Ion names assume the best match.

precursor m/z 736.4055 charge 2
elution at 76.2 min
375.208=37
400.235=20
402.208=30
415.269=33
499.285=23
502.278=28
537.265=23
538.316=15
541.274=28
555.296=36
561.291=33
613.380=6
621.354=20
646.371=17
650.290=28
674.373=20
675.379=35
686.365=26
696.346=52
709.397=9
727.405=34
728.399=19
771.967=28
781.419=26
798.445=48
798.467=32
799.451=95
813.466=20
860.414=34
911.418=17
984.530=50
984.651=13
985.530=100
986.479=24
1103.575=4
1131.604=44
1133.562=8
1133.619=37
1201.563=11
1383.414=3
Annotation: 400.235 [y4] | 727.405 [y7 +DLV] | 798.445 [y8 +A] | 984.530 [y9 +W] | 1131.604 [y10 +F] | 674.373 [b6] | 860.414 [b8 +AD] | 709.397 [y7-H2O] | 781.419 [y8-NH3] | 646.371 [a6]
Leading candidate: GGLIFWADLVGAPR
Confidence: 0.90
Molecular formula: C70H106N18O17; Calculated monoisotopic mass: 1470.7983 Da; Share of listed intensity explained: 26%; Bond coverage: 6 of 13; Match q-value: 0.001; Protein match: Uncharacterized protein (CHLRE_16g695050v5, A0A2K3CS97); Residues: 675-688; Precursor neutral mass: 1470.796 Da

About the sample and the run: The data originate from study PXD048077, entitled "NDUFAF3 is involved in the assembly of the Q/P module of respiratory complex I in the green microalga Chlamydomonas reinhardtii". This sample is of Chlamydomonas reinhardtii origin. Sample details: material: purified mitochondria; extract: immunoprecipitation eluate. For digestion, trypsin was used. Spectra from Q Exactive.